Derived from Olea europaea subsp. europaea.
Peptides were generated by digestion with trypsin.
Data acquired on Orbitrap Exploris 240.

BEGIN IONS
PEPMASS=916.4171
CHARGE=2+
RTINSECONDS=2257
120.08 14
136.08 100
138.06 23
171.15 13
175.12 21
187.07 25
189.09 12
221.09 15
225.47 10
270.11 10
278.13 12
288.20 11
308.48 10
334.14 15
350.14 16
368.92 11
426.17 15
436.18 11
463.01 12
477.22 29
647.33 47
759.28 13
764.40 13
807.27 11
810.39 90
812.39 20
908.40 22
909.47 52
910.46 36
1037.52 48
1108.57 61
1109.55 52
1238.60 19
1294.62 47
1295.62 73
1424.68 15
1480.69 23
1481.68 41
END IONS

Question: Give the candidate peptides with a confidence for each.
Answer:
  TSYGEGEAQVYGLAQCR (0.99)

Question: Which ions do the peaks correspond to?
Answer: y1 = 175.12 | y2 = 278.13 | y4 = 477.22 | y6 = 647.33 | y7 = 810.39 | y8 = 909.47 | y9 = 1037.52 | y10 = 1108.57 | y12 = 1294.62 | y14 = 1480.69 | b2 = 189.09 | b3-H2O = 334.14 | int GE = 187.07 | int YG = 221.09 | int YGE = 350.14 | immonium Y = 136.08 | y12 M+1 = 1295.62 | y14 M+1 = 1481.68

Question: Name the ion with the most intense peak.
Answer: m/z 136.08 is assigned as immonium Y, that is, the immonium ion of tyrosine.

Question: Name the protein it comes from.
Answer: Gnk2-homologous domain-containing protein (OLEA9_A061082, A0A8S0PDB5), residues 62 to 78.